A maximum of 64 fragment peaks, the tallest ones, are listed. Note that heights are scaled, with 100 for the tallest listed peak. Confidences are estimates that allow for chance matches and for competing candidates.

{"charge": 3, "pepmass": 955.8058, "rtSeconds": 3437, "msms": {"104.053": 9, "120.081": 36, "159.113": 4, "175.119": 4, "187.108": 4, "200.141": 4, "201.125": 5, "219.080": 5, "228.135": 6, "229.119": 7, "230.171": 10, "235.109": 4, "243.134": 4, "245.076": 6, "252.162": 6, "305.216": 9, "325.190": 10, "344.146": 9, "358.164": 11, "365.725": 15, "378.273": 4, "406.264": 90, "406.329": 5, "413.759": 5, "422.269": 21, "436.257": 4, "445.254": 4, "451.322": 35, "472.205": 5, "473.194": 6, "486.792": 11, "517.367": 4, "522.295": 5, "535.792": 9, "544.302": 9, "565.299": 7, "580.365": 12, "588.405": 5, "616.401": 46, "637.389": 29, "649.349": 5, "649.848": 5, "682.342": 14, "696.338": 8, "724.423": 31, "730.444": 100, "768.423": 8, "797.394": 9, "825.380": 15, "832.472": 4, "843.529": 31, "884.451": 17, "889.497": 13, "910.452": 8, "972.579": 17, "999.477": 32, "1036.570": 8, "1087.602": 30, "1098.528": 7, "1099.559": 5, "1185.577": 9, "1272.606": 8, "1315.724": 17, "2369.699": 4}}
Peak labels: 451.322 [y1]; 580.365 [y2]; 637.389 [y3]; 724.423 [y4]; 884.451 [y5]; 999.477 [y6]; 1185.577 [y8]; 1272.606 [y9]; 406.264 [b1]; 616.401 [b3]; 730.444 [b4]; 843.529 [b5]; 972.579 [b6]; 1087.602 [b7]; 1315.724 [b9]; 378.273 [a1]; 588.405 [a3]; 159.113 [internal SV-28]; 187.108 [internal SV]; 200.141 [internal LN-28]; 201.125 [internal DL-28]; 228.135 [internal LN]; 229.119 [internal DL]; 235.109 [internal FS]; 243.134 [internal LE]; 245.076 [internal ED]; 325.190 [internal PLN]; 344.146 [internal DLD]; 358.164 [internal LED]; 472.205 [internal NLED]; 682.342 [internal PLNLED]; 104.053 [imm. M]; 120.081 [imm. F]; 305.216 [tag ion]
Top candidate: [+304.2071]-TPLNLEDLDMFSSVDC[+57.0215]SGEK[+304.2071] (highly likely)
Calculated mass: 2864.4069 Da; Mass error: -4.0 ppm; Bond coverage: 15 of 19; Observed mass: 2864.396 Da

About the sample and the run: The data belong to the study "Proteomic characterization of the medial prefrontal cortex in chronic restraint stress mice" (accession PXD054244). Source organism: Mus musculus. Experimental condition: material: medial prefrontal cortex. Proteins were proteolysed with trypsin. MS used: Orbitrap Fusion Lumos.